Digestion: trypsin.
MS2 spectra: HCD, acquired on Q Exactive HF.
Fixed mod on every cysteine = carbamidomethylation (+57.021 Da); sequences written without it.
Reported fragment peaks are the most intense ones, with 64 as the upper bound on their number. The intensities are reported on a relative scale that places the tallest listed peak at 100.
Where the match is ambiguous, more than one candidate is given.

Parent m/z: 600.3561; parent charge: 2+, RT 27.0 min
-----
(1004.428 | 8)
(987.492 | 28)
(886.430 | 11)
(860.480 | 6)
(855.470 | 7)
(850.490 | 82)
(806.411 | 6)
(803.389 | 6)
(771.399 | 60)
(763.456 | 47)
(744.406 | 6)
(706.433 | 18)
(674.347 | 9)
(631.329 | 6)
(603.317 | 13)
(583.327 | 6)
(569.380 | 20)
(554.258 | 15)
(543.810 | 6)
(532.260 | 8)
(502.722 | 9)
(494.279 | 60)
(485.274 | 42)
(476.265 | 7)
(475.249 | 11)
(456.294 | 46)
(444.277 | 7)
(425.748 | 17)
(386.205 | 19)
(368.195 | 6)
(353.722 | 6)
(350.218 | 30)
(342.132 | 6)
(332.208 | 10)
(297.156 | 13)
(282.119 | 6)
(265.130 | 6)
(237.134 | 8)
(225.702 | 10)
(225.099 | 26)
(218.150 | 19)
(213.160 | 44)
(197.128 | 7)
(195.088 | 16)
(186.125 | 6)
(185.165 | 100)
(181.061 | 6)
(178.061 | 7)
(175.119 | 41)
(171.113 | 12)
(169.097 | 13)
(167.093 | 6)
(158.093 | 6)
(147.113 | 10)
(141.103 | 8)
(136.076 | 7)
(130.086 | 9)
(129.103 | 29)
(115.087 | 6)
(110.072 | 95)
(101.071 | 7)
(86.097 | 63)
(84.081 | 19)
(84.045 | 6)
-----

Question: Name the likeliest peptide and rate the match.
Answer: LVHSGHLPAIR [secure, 99%]

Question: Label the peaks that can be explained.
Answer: 175.119 = y1, 456.294 = y4, 569.380 = y5, 706.433 = y6, 353.722 = y6^2+, 763.456 = y7, 850.490 = y8, 425.748 = y8^2+, 543.810 = y10^2+, 213.160 = b2, 350.218 = b3, 494.279 = b5, 631.329 = b6, 744.406 = b7, 158.093 = y1-17, 485.274 = y9-18^2+, 332.208 = b3-18, 476.265 = b5-18, 185.165 = a2, 141.103 = int. PA-28, 167.093 = int. GH-28, 169.097 = int. PA, 195.088 = int. GH, 225.099 = int. HS, 237.134 = int. VH, 282.119 = int. HSG, 86.097 = immonium L/I, 110.072 = immonium H
Probable second peptide in the scan: VLTDPAQAADAK [z=2] - 147.113 = y1, 218.150 = y2, 475.249 = y5, 674.347 = y7, 771.399 = y8, 886.430 = y9